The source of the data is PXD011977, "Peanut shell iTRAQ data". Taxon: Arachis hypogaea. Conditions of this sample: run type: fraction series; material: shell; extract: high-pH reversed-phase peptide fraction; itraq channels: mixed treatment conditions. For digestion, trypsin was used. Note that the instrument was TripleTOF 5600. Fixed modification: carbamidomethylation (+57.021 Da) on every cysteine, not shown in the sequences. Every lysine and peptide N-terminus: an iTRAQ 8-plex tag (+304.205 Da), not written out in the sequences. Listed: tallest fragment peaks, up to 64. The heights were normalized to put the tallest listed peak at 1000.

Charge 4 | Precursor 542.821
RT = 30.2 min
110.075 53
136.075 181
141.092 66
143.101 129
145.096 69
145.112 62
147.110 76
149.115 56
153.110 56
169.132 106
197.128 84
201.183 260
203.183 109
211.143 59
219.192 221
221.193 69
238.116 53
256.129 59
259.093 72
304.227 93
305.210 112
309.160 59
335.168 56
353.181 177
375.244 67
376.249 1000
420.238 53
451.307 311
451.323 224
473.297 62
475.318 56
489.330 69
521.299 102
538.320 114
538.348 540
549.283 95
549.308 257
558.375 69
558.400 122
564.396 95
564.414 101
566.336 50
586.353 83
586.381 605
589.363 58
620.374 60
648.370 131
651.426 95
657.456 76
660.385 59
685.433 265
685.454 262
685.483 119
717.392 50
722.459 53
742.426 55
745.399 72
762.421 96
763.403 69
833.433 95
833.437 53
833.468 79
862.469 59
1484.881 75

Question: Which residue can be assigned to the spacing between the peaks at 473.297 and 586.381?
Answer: The match is leucine or isoleucine (L/I): gap 113.084, residue mass 113.084.

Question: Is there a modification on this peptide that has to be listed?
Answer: None.

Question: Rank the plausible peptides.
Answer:
  APLVPPGTPVVNALSK [high, 99%]

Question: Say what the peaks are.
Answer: int. PGT-18 (238.116), int. PGT (256.129), cleaved tag (305.210), int. PPGT (353.181), b1 (376.249), y1 (451.323), b2 (473.297), y2-17 (521.299), precursor-18(4+) (538.320), y2 (538.348), a3 (558.400), y8(2+) (566.336), b3 (586.381), y3 (651.426), a4 (657.456), b4 (685.454), y4 (722.459), y12(2+) (742.426)

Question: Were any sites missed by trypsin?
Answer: The peptide contains none.